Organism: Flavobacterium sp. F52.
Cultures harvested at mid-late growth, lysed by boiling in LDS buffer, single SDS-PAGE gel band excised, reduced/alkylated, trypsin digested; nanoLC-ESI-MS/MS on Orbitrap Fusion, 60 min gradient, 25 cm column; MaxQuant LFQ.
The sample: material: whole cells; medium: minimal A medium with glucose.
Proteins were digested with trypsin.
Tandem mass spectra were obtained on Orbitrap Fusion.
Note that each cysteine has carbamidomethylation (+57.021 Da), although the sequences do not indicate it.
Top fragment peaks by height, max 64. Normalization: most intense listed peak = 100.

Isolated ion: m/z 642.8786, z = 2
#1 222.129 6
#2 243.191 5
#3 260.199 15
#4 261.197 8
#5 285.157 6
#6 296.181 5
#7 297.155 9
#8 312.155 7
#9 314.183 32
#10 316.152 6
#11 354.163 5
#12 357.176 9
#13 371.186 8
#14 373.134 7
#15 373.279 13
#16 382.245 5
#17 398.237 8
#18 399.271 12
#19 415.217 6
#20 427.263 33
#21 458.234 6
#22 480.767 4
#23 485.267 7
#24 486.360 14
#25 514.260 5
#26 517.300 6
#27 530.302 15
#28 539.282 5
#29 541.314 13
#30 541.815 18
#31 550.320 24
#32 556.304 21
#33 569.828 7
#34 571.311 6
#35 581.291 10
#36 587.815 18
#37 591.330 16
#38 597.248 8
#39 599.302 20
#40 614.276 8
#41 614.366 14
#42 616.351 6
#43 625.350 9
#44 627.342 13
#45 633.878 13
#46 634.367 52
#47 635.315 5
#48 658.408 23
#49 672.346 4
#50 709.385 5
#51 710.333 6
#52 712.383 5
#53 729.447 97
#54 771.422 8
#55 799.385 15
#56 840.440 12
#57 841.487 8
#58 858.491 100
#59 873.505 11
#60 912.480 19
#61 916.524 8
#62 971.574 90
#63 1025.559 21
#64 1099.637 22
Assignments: 260.20 = y2; 297.16 = b3-NH3; 314.18 = b3; 357.18 = int. AGDL; 373.13 = int. EAGD; 373.28 = y3; 399.27 = a4; 427.26 = b4; 486.36 = y4; 539.28 = b5-NH3; 541.31 = y10-H2O(2+); 541.82 = y10-NH3(2+); 550.32 = y10(2+); 556.30 = b5; 569.83 = b11(2+); 614.37 = y11(2+); 627.34 = b6; 633.88 = parent-H2O(2+); 634.37 = parent-NH3(2+); 658.41 = y6; 729.45 = y7; 799.39 = b8; 858.49 = y8; 912.48 = b9; 971.57 = y9; 1025.56 = b10; 1099.64 = y10
Match: GKQLEAGDLILK - 99%
Chemical formula: C57H101N15O18
Monoisotopic mass: 1283.7449 Da
Precursor mass error: -1.8 ppm
Explained intensity: 71%
Cleavages seen: 10 of 11
Neutral mass: 1283.743 Da
Order taken from the database: G7-D8